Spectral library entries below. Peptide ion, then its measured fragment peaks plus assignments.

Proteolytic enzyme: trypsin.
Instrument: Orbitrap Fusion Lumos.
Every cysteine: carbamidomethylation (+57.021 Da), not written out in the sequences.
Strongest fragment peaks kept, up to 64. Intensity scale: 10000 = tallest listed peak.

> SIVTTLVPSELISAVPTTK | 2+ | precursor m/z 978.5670
1. 1428.796[468]
2. 1341.769[2368] y(13)
3. 1242.692[10000] y(12)
4. 1181.644[5322]
5. 1125.693[533]
6. 896.499[756]
7. 816.478[589] y(8)
8. 797.437[3274]
9. 779.432[1183]
10. 769.446[746] y(15)-H2O++
11. 754.457[482]
12. 703.398[1637] y(7)
13. 698.372[2788]
14. 684.352[975]
15. 680.360[2394]
16. 666.349[618]
17. 627.331[779] PSELIS internal
18. 616.369[661] y(6)
19. 615.372[645] b(6)
20. 597.360[2458] b(6)-H2O
21. 585.289[552]
22. 579.348[3015]
23. 567.277[1677]
24. 561.341[744]
25. 545.329[1310] y(5)
26. 540.301[2440] PSELI internal
27. 512.310[499]
28. 502.289[587] b(5)
29. 498.293[931]
30. 496.312[673]
31. 484.275[2913] b(5)-H2O
32. 480.282[644]
33. 466.265[4473]
34. 454.193[730]
35. 448.254[1852]
36. 446.260[8672] y(4)
37. 428.256[983] y(4)-H2O
38. 427.218[3213] PSEL internal
39. 415.256[893] IVTT internal
40. 401.240[540] b(4)
41. 399.224[554] VPTT internal
42. 397.244[1624] LVPS internal
43. 385.207[733]
44. 383.228[1456] b(4)-H2O
45. 379.234[574]
46. 368.252[599]
47. 367.199[477]
48. 318.181[1278]
49. 314.135[1580] PSE internal
50. 300.191[1196] b(3)
51. 298.176[1899] VPT internal
52. 296.198[589]
53. 296.124[475] PSE-H2O internal
54. 290.186[1614]
55. 284.160[1582] VPS internal
56. 282.181[687] b(3)-H2O
57. 282.144[553]
58. 266.149[1127] VPS-H2O internal
59. 248.161[754] y(2)
60. 215.139[625] TL internal
61. 201.123[3604] b(2)
62. 185.092[966] PS internal
63. 173.128[2048] a(2)
64. 143.118[822]
Probability correct: 0.99

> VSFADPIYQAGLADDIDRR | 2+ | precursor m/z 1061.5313
1. 2122.050[3887] precursor
2. 2104.029[335]
3. 1602.818[10000] y(14)
4. 1584.796[892] y(14)-H2O
5. 1505.763[166] y(13)
6. 1446.719[225]
7. 1392.683[540] y(12)
8. 1376.655[202]
9. 1375.668[255] y(12)-NH3
10. 1272.607[220]
11. 1212.589[237] y(11)-NH3
12. 1084.527[447] y(10)-NH3
13. 1041.521[138]
14. 1013.501[391] y(9)-NH3
15. 929.466[166]
16. 859.924[114]
17. 843.392[103] y(7)-NH3
18. 730.377[101] b(7)
19. 674.358[551] y(5)
20. 656.336[494]
21. 559.328[406] y(4)
22. 542.303[120] y(4)-NH3
23. 541.316[206] y(4)-H2O
24. 520.239[196] b(5)
25. 502.268[300] PIYQ internal
26. 421.169[196] SFAD internal
27. 405.211[111] b(4)
28. 374.206[179] PIY internal
29. 334.136[232] FAD internal
30. 331.219[1423] y(2)
31. 326.168[130] DPI internal
32. 316.164[336] b(3)-H2O
33. 314.191[178] y(2)-NH3
34. 313.209[252] y(2)-H2O
35. 292.127[195] YQ internal
36. 235.106[113] SF internal
37. 211.144[400] PI internal
38. 207.111[162] SF-CO internal
39. 187.106[146] b(2)
40. 183.149[649] PI-CO internal
41. 178.212[101]
42. 175.119[914] y(1)
43. 120.081[390] immonium F
44. 112.085[137] immonium R-NH3
Probability correct: 0.99

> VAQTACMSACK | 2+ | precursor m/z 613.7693
1. 1127.460[2266] y(10)
2. 1056.418[2017] y(9)
3. 1039.401[2903] y(9)-NH3
4. 1038.428[697]
5. 1038.416[6328] y(9)-H2O
6. 1021.388[513]
7. 1020.408[1924]
8. 999.458[1157]
9. 989.458[1176]
10. 928.365[10000] y(8)
11. 910.348[498] y(8)-H2O
12. 827.320[6904] y(7)
13. 756.279[6655] y(6)
14. 750.292[329]
15. 739.253[409] y(6)-NH3
16. 646.287[505]
17. 625.339[1136]
18. 596.251[4216] y(5)
19. 555.232[862] y(10)-H2O++
20. 546.717[748]
21. 514.227[317]
22. 487.275[339]
23. 465.211[4312] y(4)
24. 450.146[385] ACMS internal
25. 444.151[582]
26. 400.220[492] b(4)
27. 379.105[414]
28. 378.645[665] y(6)++
29. 378.179[1816] y(3)
30. 354.178[512]
31. 335.130[351]
32. 307.142[4480] y(2)
33. 301.150[1004] AQT internal
34. 299.171[1311] b(3)
35. 292.085[330]
36. 290.115[390] y(2)-NH3
37. 289.133[532] y(2)-H2O
38. 288.200[380]
39. 283.140[983] AQT-H2O internal
40. 254.149[614]
41. 232.075[648] AC internal
42. 230.112[660] QT internal
43. 227.137[335]
44. 212.102[581] QT-H2O internal
45. 201.123[445]
46. 200.102[1782] AQ internal
47. 188.140[501]
48. 185.091[578]
49. 184.108[284]
50. 183.076[666]
51. 178.211[598]
52. 171.112[2939] b(2)
53. 154.035[253]
54. 147.112[1331] y(1)
55. 143.118[3860] a(2)
56. 143.106[301]
57. 137.116[631]
58. 133.043[1385] immonium C(cam)
59. 130.086[578] y(1)-NH3
60. 129.102[1283] y(1)-H2O
61. 129.034[228]
62. 110.071[446]
63. 101.071[3621] immonium Q
64. 101.065[309]
Probability correct: 0.99

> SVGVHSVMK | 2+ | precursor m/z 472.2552
1. 943.503[831] precursor
2. 890.461[185]
3. 856.465[102] y(8)
4. 797.389[243] b(8)
5. 757.401[7783] y(7)
6. 739.387[270] y(7)-H2O
7. 722.377[112]
8. 700.380[651] y(6)
9. 666.353[379] b(7)
10. 648.346[685] b(7)-H2O
11. 638.362[113] a(7)
12. 630.327[159]
13. 611.297[1082]
14. 601.311[3667] y(5)
15. 593.281[240]
16. 583.296[550] y(5)-H2O
17. 567.288[404] b(6)
18. 549.278[437] b(6)-H2O
19. 500.275[111]
20. 480.255[1396] b(5)
21. 464.252[1263] y(4)
22. 462.244[2003] b(5)-H2O
23. 455.210[479] HSVM internal
24. 452.261[439] a(5)
25. 434.253[166]
26. 428.737[604] y(8)++
27. 427.207[105]
28. 381.186[1114] GVHS internal
29. 377.220[259] y(3)
30. 363.176[481]
31. 361.686[115]
32. 326.243[197]
33. 324.165[522] VHS internal
34. 319.683[113]
35. 315.203[373]
36. 306.154[176] VHS-H2O internal
37. 294.155[914] GVH internal
38. 278.153[710] y(2)
39. 276.146[313]
40. 260.163[767]
41. 257.160[298]
42. 246.180[320]
43. 244.129[1169] b(3)
44. 227.175[283]
45. 225.098[486] HS internal
46. 213.159[770]
47. 199.144[111]
48. 187.107[1545] b(2)
49. 185.165[504]
50. 175.119[401]
51. 159.112[10000] a(2)
52. 157.097[135] VG internal
53. 147.113[1307] y(1)
54. 147.076[406]
55. 130.086[947] y(1)-NH3
56. 129.102[1848] y(1)-H2O
57. 114.091[413]
58. 110.071[1096] immonium H
59. 104.053[266] immonium M
Probability correct: 0.99